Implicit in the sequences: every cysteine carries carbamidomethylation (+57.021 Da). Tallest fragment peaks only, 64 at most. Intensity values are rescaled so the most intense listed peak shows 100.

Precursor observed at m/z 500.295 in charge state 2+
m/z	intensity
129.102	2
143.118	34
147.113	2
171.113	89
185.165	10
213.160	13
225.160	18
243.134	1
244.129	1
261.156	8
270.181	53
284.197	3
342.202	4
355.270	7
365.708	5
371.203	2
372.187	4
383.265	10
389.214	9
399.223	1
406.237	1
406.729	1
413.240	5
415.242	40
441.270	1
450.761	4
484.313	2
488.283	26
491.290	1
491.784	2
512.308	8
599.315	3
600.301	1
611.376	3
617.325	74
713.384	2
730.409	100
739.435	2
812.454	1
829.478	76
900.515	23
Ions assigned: [(129.10, "y1-H2O"), (143.12, "a2"), (147.11, "y1"), (171.11, "b2"), (185.17, "int VL-CO"), (213.16, "int VL"), (243.13, "int LE"), (244.13, "y2-NH3"), (261.16, "y2"), (270.18, "b3"), (284.20, "int AVL"), (342.20, "int VLE"), (355.27, "a4"), (365.71, "y6^2"), (371.20, "y3-H2O"), (372.19, "y3-NH3"), (383.27, "b4"), (389.21, "y3"), (406.24, "y7-H2O^2"), (406.73, "y7-NH3^2"), (413.24, "int AVLE"), (415.24, "y7^2"), (441.27, "int VLEV"), (450.76, "y8^2"), (484.31, "a5"), (488.28, "y4"), (491.29, "parent-H2O^2"), (491.78, "parent-NH3^2"), (512.31, "b5"), (599.32, "y5-H2O"), (600.30, "y5-NH3"), (611.38, "b6"), (617.33, "y5"), (713.38, "y6-NH3"), (730.41, "y6"), (739.44, "b7"), (812.45, "y7-NH3"), (829.48, "y7"), (900.52, "y8")]
Suggested sequence: VAVLEVQNK
ID confidence: 0.99
Next best: none close
Modifications: none | Theoretical neutral mass: 998.5760 Da | Share of listed intensity explained: 97% | Backbone bonds with an ion: 8 of 8 | Measured neutral mass: 998.575 Da

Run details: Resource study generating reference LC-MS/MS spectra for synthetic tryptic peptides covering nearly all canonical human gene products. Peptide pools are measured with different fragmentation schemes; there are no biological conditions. The sample: run type: standard. Tandem mass spectra were obtained by HCD. The peptides are synthetic standards.